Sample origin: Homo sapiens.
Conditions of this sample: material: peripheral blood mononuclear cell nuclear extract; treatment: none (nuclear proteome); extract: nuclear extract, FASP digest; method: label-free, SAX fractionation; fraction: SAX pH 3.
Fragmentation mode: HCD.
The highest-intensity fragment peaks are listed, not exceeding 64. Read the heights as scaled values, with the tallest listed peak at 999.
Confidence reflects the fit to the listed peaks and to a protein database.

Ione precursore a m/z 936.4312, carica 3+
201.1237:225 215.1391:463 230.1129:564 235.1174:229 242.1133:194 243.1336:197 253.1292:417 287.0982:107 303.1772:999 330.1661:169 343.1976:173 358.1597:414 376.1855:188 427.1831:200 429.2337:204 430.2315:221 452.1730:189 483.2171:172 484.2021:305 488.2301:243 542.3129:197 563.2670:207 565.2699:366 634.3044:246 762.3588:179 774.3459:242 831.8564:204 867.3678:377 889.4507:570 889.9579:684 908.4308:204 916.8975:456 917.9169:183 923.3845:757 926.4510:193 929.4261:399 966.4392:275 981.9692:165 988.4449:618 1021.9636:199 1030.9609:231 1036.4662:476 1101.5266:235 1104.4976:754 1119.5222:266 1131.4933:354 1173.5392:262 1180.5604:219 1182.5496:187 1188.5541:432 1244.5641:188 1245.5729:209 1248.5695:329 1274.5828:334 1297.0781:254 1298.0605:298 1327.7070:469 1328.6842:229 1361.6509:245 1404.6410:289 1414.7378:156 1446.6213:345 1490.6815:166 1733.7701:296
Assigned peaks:
303.1772: y2
923.3845: y8
1104.4976: y20 2+
1036.4662: y9
215.1391: b2
916.8975: y17 2+
867.3678: y16 2+
565.2699: y4
1446.6213: y13
1274.5828: y11
484.2021: b5-NH3
966.4392: y18 2+
1173.5392: y10
1297.0781: y24 2+
1361.6509: b13
1030.9609: y19 2+
831.8564: y15 2+
427.1831: b4-NH3
1021.9636: y19-H2O 2+
376.1855: int(VFE)
1182.5496: y22 2+
483.2171: b5-H2O
330.1661: b3
287.0982: int(DNG)
Sequence: TIDNGVFEVVATN[Deamidated]GDTHLGGEDFDQR - 0.99
Modified residues: deamidation on N13
Intensity explained: 42%
Bonds covered: 16 of 25
Taxon: Homo sapiens
Neutral mass: 2806.272 Da
Order not fixed by the main ion series: T1-I2, G5-V6, T12-N13, G14-D15, G19-D22, F23-D24, Q25-R26